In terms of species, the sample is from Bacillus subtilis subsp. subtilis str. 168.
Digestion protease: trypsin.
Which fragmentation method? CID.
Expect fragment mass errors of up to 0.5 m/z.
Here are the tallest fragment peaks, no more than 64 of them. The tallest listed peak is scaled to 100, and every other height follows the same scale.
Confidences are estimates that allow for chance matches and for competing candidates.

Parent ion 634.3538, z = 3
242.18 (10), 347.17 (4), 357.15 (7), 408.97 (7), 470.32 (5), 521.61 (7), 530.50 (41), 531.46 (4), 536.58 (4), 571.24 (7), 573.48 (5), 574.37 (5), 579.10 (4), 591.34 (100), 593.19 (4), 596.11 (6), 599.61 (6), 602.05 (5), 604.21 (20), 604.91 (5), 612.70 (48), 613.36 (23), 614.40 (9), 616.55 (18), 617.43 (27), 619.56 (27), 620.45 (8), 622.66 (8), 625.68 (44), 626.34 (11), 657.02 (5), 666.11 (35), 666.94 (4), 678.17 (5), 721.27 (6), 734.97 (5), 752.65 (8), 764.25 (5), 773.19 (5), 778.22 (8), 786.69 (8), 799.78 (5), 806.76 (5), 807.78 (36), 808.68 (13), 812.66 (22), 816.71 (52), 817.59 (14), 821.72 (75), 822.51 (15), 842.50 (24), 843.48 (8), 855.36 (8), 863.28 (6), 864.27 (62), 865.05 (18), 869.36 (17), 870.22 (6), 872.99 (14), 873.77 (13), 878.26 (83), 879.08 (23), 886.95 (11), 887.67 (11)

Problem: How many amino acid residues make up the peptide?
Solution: 16 residues in total.

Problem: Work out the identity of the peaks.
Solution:
347.17 → y3
530.50 → y9(2+)
666.11 → y11(2+)
872.99 → y15(2+)
357.15 → b3
571.24 → b5
842.50 → b7
821.72 → b14(2+)
878.26 → b15(2+)
812.66 → b14-H2O(2+)
242.18 → a2 or y2-H2O
816.71 → y14(2+) or y7
843.48 → b7 M+1

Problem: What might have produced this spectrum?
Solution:
* [+57.0215]-VLSVDRDNERISLSIK (prob. 0.90)

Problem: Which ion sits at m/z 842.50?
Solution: m/z 842.50, ion b7, the first 7 residues (VLSVDRD), charge 1+.

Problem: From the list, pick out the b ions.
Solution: b3, b5, b7, b14 and b15.

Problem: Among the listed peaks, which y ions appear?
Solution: y3, y9, y11 and y15.